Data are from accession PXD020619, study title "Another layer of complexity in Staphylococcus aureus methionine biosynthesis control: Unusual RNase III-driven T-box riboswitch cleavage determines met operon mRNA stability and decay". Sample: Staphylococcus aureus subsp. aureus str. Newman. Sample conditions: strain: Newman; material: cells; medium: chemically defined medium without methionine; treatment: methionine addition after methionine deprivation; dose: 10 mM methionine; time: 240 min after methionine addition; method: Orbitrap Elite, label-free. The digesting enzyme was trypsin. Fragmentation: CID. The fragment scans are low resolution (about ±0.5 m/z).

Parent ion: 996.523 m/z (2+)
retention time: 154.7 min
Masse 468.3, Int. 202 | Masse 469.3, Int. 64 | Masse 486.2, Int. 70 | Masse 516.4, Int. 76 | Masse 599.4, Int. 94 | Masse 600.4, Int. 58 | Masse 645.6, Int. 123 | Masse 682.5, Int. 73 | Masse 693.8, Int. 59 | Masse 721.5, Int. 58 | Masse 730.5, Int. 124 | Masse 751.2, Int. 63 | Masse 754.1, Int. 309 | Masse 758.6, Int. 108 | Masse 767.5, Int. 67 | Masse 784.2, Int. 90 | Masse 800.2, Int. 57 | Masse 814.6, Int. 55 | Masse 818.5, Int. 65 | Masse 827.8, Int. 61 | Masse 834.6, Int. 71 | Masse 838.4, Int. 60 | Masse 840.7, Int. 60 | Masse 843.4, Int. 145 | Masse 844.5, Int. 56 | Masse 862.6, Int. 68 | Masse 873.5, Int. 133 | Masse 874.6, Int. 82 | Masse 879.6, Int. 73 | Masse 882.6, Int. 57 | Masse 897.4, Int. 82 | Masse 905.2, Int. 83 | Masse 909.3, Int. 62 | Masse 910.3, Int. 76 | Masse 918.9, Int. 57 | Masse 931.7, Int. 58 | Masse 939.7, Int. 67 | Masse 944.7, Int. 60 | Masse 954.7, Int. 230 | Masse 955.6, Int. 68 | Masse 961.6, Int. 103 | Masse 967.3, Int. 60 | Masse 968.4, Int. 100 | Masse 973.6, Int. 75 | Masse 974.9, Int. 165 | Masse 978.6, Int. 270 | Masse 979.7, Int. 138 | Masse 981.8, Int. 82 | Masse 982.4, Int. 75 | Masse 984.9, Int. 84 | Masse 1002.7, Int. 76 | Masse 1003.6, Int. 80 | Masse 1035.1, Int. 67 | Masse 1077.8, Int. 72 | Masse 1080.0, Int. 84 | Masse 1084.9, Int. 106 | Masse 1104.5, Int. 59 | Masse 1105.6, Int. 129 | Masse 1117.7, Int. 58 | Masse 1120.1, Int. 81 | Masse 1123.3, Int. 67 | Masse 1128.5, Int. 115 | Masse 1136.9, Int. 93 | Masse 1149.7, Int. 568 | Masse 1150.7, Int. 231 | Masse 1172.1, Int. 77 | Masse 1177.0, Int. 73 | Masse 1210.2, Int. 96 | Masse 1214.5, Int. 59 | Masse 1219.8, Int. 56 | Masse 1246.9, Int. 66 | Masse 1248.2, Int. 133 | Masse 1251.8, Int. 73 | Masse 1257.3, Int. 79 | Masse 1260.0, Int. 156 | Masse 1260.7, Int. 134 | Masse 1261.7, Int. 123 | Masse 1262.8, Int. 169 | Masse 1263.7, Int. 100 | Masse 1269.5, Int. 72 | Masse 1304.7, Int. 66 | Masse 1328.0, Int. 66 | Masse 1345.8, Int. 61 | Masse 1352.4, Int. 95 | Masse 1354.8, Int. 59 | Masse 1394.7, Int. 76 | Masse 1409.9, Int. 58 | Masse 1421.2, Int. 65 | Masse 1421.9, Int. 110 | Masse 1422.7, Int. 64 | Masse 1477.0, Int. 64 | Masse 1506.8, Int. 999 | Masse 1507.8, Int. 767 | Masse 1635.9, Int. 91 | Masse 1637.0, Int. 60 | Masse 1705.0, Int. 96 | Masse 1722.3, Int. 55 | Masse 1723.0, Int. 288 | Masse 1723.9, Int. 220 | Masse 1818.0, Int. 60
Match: [Carbamidomethyl]-VLSEPFLFEDIEDILR
Posterior probability: 85%
Modified residues: carbamidomethylation on the N-terminus | Theoretical neutral mass: 1991.0252 Da | Share of listed intensity explained: 47% | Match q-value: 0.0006 | Source protein: Uncharacterized hydrolase SAV2204 (SAV2204, Q99S65) | Protein positions: 98-113 | Residues the ladder does not order: V1-L2, D13-I14, L15-R16
Fragment assignments: y12 1506.8, y12 13C 1507.8, y9 1149.7, y12++ 754.1, y14 1723.0, y9 13C 1150.7, y14 13C 1723.9, b4-H2O 468.3, y10 1262.8, b7 843.4, y7 873.5, b6 730.5, y5 645.6, y6 758.6, y10 13C 1263.7, b14 1705.0, y13 1635.9, y7 13C 874.6, y8 1002.7, y4 516.4, b4 486.2, y13++ 818.5, b4-H2O 13C 469.3, b12 1477.0, y13 13C 1637.0, y11 1409.9, b7 13C 844.5